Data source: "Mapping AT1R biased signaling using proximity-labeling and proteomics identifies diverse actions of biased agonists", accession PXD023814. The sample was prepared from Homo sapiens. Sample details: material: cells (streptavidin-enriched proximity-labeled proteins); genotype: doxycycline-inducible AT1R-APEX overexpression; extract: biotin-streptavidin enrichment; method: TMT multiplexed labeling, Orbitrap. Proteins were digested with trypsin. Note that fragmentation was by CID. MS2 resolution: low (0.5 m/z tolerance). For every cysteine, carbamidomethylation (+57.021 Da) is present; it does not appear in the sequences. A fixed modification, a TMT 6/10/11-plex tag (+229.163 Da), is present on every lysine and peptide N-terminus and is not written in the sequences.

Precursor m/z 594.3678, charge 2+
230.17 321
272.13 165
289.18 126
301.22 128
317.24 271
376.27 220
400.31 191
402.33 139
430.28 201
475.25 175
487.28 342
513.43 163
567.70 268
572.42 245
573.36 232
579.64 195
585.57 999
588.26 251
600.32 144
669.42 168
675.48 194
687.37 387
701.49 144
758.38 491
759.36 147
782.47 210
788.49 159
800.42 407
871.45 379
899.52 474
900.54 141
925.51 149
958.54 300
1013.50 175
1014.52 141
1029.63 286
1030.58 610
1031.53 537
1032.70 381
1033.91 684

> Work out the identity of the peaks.
precursor-18^2: 585.57
y8: 758.38
b7: 899.52
b6: 800.42
b5: 687.37
y9: 871.45
b3: 487.28
b1: 317.24
y6: 588.26
a4: 572.42
b6-18: 782.47
b2: 430.28
b9: 1013.50
b5-18: 669.42
y3-17: 272.13
y8+i: 759.36
b4: 600.32
y7: 701.49
b9+i: 1014.52
b7+i: 900.54
a2: 402.33
a1 or y3: 289.18

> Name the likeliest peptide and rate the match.
#1 SLGISIVGGR (0.99)

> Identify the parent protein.
Multiple PDZ domain protein (MPDZ, O75970), residues 1161 to 1170.